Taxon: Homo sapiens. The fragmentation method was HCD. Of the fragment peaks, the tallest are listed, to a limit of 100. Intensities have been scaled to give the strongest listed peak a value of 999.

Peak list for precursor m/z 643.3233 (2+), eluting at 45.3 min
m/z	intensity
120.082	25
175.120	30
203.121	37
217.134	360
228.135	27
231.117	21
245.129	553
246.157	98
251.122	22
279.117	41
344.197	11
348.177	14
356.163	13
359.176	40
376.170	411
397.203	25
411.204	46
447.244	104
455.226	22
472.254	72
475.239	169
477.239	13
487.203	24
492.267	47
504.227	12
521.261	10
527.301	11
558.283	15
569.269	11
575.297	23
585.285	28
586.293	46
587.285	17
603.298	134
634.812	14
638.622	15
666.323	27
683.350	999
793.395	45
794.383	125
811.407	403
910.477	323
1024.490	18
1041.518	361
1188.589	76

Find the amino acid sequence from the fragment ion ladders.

The precursor at m/z 643.3233, charge 2+, has a neutral mass of 1284.632 Da.

The y-ion series, read from the C-terminus, with a start of 19.018 (water plus a proton):
y1 175.120: +156.102 = R
y2 246.157: +71.037 = A
y4 472.254: +226.097 = a mass that would fit E + P
y5 586.293: +114.039 = N
y6 683.350: +97.057 = P
y7 811.407: +128.057 = Q
y8 910.477: +99.070 = V
y9 1041.518: +131.041 = M
y10 1188.589: +147.071 = F
From the final y ion to the full peptide (MH+): 97.05 = P

b ions read from the N-terminal end; the starting point is a proton (1.007):
b2 245.129: +244.122 = a mass that would fit F + P, or L/I + M
b3 376.170: +131.041 = M
b4 475.239: +99.069 = V
b5 603.298: +128.059 = Q

That gives PFMVQPN{226.097}AR; these steps do not settle the rest.

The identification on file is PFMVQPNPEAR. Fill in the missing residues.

PE accounts for the 226.097 gap (calc. 226.095).
The whole peptide comes to 1284.628 Da, against 1284.632 measured.

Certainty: very strong
Identified fragments: 175.120 [y1 +R], 246.157 [y2 +A], 472.254 [y4 +PE], 586.293 [y5 +N], 683.350 [y6 +P], 811.407 [y7 +Q], 910.477 [y8 +V], 1041.518 [y9 +M], 521.261 [y9(2+)], 1188.589 [y10 +F], 245.129 [b2 +PF], 376.170 [b3 +M], 475.239 [b4 +V], 603.298 [b5 +Q], 455.226 [y4-17], 569.269 [y5-17], 666.323 [y6-17], 793.395 [y7-18], 794.383 [y7-17], 397.203 [y7-18(2+)], 1024.490 [y9-17], 585.285 [b5-18], 217.134 [a2], 348.177 [a3], 447.244 [a4], 634.812 [parent-17(2+)], 203.121 [internal-MV-28], 228.135 [internal-VQ], 231.117 [internal-MV], 251.122 [internal-FM-28], 279.117 [internal-FM], 359.176 [internal-MVQ], 120.082 [immonium F]